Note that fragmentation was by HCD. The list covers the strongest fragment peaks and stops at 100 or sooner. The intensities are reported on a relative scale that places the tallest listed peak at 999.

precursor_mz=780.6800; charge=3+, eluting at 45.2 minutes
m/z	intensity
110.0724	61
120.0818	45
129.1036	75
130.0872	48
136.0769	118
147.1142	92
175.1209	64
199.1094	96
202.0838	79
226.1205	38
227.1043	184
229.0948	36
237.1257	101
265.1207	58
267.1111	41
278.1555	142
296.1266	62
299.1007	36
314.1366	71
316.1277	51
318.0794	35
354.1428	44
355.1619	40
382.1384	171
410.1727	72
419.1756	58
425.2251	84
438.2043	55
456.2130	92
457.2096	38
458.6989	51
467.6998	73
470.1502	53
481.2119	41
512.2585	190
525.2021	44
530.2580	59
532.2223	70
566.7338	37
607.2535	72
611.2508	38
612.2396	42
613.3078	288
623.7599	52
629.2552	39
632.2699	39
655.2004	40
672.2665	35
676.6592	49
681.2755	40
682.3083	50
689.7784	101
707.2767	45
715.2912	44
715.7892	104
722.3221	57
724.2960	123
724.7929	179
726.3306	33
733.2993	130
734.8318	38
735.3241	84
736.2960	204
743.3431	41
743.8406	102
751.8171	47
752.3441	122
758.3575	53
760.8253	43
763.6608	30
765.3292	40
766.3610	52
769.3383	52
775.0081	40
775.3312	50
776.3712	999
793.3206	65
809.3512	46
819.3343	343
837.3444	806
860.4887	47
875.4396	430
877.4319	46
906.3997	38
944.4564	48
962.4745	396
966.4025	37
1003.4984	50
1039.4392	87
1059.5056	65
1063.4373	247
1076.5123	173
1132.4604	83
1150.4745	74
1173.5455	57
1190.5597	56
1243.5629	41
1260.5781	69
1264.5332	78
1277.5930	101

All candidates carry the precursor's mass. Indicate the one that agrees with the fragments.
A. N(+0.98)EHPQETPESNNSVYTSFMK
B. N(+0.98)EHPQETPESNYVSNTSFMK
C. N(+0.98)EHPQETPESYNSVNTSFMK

The answer is A, N(+0.98)EHPQETPESNNSVYTSFMK. For the b and y ions, the match counts are 23 for A, 18 for B and 17 for C.

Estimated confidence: 99%
Annotation: y6 776.37; b7 837.34; y7 875.44; y8 962.47; b7-H2O 819.33; y5 613.31; b9 1063.44; b6 736.30; y4 512.26; internal PE 227.10; b13-NH3++ 724.79; y9 1076.51; b3 382.14; y2 278.16; b13++ 733.30; b13-H2O++ 724.30; y13++ 752.34; immonium Y 136.08; y13-NH3++ 743.84; b12++ 689.78; y11 1277.59; internal YT-CO 237.13; internal TP 199.11; internal PQET 456.21; y1 147.11; y3 425.23; b10-H2O 1132.46; internal SN 202.08; y1-H2O 129.10; b10 1150.47; b8++ 467.70; b5 607.25; b7-H2O++ 410.17; internal PES 314.14; b9++ 532.22; y11-NH3 1260.58; internal PES-H2O 296.13; immonium H 110.07; internal YT 265.12; b7++ 419.18; y10-NH3 1173.55; y10 1190.56; y6-H2O 758.36; b11-H2O++ 623.76; b8-H2O++ 458.70; internal SNN 316.13; internal PQETPE 682.31; y8-H2O 944.46; y1-NH3 130.09; a7 809.35; immonium F 120.08; a3 354.14; y13-H2O++ 743.34; internal EH 267.11; internal PQE 355.16; b12-NH3++ 681.28; parent-NH3+++ 775.01; internal PESNNS 629.26; internal PQ 226.12; b10-H2O++ 566.73; internal NN 229.09